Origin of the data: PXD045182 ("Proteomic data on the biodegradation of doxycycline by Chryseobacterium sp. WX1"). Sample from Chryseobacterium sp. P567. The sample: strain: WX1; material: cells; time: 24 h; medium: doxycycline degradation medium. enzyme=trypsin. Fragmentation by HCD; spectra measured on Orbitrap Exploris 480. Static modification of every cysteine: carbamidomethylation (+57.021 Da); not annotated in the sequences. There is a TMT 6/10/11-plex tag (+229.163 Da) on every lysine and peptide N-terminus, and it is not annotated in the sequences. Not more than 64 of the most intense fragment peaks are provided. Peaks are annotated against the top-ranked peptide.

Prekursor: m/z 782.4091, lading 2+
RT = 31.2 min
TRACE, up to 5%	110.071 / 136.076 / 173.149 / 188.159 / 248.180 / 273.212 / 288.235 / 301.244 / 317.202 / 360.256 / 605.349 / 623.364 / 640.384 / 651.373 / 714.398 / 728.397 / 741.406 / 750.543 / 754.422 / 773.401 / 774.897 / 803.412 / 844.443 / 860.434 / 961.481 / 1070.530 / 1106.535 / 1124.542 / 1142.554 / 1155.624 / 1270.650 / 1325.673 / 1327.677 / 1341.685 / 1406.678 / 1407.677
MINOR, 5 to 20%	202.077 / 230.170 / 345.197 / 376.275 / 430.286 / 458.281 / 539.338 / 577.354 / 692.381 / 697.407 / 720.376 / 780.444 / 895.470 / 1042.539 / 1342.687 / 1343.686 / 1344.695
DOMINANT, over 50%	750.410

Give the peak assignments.
ion	m/z
y1	376.275
y2	539.338
y3	640.384
y4	697.407
y5	844.443
y7	1106.535
b1	345.197
b2	458.281
b3	605.349
b4	720.376
y3-NH3	623.364
y5-CH4SO	780.444
y6-CH4SO	895.470
y7-CH4SO	1042.539
y8-CH4SO	1155.624
b5-CH4SO	803.412
b6-CH4SO	860.434
b7-CH4SO	961.481
b8-CH4SO	1124.542
a1	317.202
a2	430.286
a3	577.354
a4	692.381
precursor-CH4SO++	750.410
precursor-H2O++	773.401
Imm-Y	136.076
tag ion	230.170

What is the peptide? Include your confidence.
DIFDM(ox)GTYK
Chance of being right: 99%